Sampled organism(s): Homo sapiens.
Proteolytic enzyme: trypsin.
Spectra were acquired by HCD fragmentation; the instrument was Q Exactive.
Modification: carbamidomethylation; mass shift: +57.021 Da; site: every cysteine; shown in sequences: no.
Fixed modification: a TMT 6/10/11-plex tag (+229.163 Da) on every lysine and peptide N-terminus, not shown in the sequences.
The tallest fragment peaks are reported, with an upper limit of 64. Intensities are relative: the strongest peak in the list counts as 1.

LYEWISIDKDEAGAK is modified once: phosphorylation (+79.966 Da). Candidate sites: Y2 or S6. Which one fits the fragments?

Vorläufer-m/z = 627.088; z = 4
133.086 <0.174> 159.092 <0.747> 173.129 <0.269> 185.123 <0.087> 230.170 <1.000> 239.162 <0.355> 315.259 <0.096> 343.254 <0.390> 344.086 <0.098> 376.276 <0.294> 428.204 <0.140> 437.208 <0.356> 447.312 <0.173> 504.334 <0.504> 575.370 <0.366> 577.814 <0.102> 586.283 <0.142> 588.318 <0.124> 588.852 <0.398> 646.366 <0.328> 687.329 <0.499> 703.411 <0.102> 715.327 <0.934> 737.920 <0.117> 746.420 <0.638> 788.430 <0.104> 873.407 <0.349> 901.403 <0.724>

It is on Y2, making the peptide LY(+79.97)EWISIDKDEAGAK. Localization to Y2 is in line with b3 at 715.327, y10^2 at 746.420 and b4 at 901.403; localization to S6 is not.

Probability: 0.99
Fragment ions: 230.170 -> tag ion; 715.327 -> b3; 159.092 -> imm W; 901.403 -> b4; 746.420 -> y10^2; 504.334 -> y3; 687.329 -> a3; 588.852 -> y7^2; 343.254 -> b1; 575.370 -> y4; 873.407 -> a4; 646.366 -> y8^2; 376.276 -> y1; 447.312 -> y2; 586.283 -> b2; 588.318 -> internal DKD; 315.259 -> a1